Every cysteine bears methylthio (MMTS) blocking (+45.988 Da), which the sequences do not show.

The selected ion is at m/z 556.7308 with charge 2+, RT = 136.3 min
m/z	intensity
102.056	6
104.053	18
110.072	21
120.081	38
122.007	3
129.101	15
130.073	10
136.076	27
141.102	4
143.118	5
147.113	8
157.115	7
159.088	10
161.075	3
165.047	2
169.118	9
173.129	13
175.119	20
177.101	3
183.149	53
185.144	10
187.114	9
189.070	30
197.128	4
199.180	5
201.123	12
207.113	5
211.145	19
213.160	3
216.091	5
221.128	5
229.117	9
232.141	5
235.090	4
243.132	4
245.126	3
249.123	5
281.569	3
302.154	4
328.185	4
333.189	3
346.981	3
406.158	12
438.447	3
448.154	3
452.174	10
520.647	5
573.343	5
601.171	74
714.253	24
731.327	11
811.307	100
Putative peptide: MGIPICGACR
Match confidence: 99%
Alternative assignments: none
Calculated monoisotopic mass: 1111.4469 Da
Mass error: +0.1 ppm
Intensity explained: 54%
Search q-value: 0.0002
Protein's organism: Gallus gallus
Precursor neutral mass: 1111.447 Da
Order not shown by the fragments: M1-G2, G7-C9
Assigned peaks:
- immonium M, 104.05
- a2, 161.08
- y1, 175.12
- internal IP-CO, 183.15
- b2, 189.07
- internal IP, 211.15
- b3, 302.15
- y7^2, 406.16
- y4, 452.17
- y5, 601.17
- y6, 714.25
- y7, 811.31

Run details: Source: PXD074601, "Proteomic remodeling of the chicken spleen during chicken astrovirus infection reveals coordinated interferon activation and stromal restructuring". The analysed material came from Gallus gallus. Conditions of this sample: strain: specific-pathogen-free White Leghorn; material: spleen; time: 4 days post-infection. Enzymatic digestion was performed using trypsin. The data come from Q Exactive.